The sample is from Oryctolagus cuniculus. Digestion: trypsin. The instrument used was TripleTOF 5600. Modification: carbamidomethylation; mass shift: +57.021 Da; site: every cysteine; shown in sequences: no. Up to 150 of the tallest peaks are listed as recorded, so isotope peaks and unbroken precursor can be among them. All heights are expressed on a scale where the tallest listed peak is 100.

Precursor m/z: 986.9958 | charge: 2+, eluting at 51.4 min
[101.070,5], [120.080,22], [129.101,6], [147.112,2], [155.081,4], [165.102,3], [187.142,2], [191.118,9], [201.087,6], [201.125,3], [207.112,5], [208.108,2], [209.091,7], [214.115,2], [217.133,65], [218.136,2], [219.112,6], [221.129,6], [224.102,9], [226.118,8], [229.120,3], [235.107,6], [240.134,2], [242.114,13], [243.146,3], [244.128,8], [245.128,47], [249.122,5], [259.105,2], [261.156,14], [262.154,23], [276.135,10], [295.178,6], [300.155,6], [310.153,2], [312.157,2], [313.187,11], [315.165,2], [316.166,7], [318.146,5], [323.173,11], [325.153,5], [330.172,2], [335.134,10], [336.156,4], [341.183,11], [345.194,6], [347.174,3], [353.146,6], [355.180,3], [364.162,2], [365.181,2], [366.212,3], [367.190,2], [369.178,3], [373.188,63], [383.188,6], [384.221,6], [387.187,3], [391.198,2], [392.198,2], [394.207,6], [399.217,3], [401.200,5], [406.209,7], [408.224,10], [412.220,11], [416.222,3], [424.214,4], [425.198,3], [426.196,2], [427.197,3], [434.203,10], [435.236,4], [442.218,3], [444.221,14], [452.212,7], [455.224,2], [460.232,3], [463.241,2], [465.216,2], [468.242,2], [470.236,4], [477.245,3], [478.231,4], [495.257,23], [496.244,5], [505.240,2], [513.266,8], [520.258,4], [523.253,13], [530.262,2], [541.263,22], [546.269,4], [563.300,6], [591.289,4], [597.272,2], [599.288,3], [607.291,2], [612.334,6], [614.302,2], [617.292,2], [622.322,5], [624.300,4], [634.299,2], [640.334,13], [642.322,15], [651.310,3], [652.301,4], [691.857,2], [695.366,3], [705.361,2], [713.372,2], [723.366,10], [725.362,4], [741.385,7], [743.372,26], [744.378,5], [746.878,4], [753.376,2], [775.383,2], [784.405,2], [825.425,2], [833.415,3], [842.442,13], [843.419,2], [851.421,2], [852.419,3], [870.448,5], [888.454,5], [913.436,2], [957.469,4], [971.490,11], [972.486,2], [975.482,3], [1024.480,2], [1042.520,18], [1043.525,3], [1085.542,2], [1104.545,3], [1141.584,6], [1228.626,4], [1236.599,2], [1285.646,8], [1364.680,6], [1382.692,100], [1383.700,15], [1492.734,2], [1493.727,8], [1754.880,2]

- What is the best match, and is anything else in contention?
  AFPFQPGSVAEVTFSFNK
Probability correct: 0.99

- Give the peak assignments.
  1382.692  y13+
373.188  internal PFQ
743.372  y6+
495.257  y4+
541.263  internal PGSVAE
120.080  immonium F
1042.520  y9+
642.322  y5+
1383.700  y13+ iso1
261.156  y2+
242.114  internal PGS
842.442  y7+
971.490  y8+
412.220  internal PGSVA
341.183  internal PGSV
408.224  y3+
224.102  internal PGS-H2O
191.118  a2+
1285.646  y12+
244.128  y2-NH3+
1493.727  y14-NH3+
316.166  b3+
1364.680  y13-H2O+
300.155  internal VAE
219.112  b2+
129.101  y1-H2O+
563.300  a5+
1141.584  y10+
101.070  immonium Q
318.146  internal TFS-H2O
744.378  y6+ iso1
520.258  internal FPFQ
336.156  internal TFS
1228.626  y11+
746.878  y14-H2O++
435.236  a4+
478.231  y4-NH3+
591.289  b5+
725.362  y6-H2O+
387.187  internal SVAE
477.245  y4-H2O+
1043.525  y9+ iso1
243.146  y2-H2O+
825.425  y7-NH3+
147.112  y1+
391.198  y3-NH3+
691.857  y13++
315.165  internal GSVA
392.198  internal FPF
463.241  b4+
1754.880  y16+
972.486  y8+ iso1
1492.734  y14-H2O+

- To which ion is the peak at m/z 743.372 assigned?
  The peak at m/z 743.372 comes from y6+, that is, the last 6 residues (TFSFNK), charge 1+.

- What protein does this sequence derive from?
  Galectin (LGALS1, G1TPZ1), residues 76 to 93.

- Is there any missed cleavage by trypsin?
  Missed cleavages: none.

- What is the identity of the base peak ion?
  The peak at m/z 1382.692 is the ion y13+, which here means the last 13 residues (PGSVAEVTFSFNK), charge 1+.